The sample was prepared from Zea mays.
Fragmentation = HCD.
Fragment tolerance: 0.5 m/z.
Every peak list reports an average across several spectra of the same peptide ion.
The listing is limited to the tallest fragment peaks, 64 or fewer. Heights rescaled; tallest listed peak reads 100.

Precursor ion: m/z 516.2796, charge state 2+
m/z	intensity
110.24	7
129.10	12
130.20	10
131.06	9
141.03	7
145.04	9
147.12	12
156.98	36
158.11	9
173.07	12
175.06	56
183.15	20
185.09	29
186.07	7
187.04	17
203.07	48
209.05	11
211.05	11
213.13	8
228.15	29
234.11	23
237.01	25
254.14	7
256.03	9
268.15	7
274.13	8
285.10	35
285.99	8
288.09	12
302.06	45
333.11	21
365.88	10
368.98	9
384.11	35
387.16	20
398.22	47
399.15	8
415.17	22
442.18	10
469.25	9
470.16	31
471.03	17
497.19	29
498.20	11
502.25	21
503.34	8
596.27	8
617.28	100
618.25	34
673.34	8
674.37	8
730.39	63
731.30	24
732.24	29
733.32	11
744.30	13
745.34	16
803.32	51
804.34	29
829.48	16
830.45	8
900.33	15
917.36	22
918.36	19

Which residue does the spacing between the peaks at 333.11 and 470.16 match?
The gap amounts to 137.05; the matching residue is histidine (H) at residue mass 137.06.

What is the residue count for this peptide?
9 residues.

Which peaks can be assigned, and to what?
| m/z | ion |
|---|---|
| 129.10 | y1-H2O |
| 147.12 | y1 |
| 175.06 | a2 |
| 185.09 | b2-H2O |
| 203.07 | b2 |
| 234.11 | y2 |
| 274.13 | a3 |
| 302.06 | b3 |
| 333.11 | y3 |
| 365.88 | y6++ |
| 387.16 | a4 |
| 415.17 | b4 |
| 470.16 | y4 |
| 617.28 | y5 |
| 618.25 | y5 13C |
| 730.39 | y6 |
| 731.30 | y6 13C |
| 829.48 | y7 |
| 830.45 | y7 13C |

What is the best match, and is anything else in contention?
{"SDVIFHVSK": "high, 99%"}